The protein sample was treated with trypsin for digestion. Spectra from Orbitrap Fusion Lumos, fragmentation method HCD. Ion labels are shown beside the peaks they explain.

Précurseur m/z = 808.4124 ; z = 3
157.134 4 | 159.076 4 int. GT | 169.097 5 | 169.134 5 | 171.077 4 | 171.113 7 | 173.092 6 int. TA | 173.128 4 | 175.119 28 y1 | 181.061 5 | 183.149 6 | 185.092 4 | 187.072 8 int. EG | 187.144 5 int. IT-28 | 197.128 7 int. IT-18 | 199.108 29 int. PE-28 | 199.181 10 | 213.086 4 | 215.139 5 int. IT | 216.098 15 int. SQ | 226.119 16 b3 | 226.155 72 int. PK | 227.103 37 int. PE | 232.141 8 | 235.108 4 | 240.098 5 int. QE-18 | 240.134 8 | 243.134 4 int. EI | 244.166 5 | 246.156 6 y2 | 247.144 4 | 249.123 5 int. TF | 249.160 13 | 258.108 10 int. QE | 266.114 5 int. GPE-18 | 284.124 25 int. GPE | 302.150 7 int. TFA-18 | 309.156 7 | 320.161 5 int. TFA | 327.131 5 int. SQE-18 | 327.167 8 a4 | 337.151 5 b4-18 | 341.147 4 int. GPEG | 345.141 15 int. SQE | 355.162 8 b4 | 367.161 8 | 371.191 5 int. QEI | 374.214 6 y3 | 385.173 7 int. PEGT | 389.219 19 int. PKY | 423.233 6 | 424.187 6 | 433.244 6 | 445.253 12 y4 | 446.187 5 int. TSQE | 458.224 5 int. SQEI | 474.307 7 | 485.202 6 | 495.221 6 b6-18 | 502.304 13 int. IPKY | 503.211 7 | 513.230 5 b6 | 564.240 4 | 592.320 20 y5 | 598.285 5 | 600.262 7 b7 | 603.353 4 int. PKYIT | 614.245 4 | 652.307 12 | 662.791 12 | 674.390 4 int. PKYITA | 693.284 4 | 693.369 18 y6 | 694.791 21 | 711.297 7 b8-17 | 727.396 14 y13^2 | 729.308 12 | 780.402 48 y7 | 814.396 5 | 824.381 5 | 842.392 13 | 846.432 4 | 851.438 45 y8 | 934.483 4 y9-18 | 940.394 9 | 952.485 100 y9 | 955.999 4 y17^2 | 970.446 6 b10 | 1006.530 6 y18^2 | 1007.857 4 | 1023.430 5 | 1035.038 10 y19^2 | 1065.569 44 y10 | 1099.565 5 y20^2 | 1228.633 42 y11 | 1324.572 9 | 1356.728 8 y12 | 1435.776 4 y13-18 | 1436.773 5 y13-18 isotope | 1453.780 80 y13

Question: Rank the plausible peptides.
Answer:
* AGPEGTSQEIPKYITASTFAQAR	99%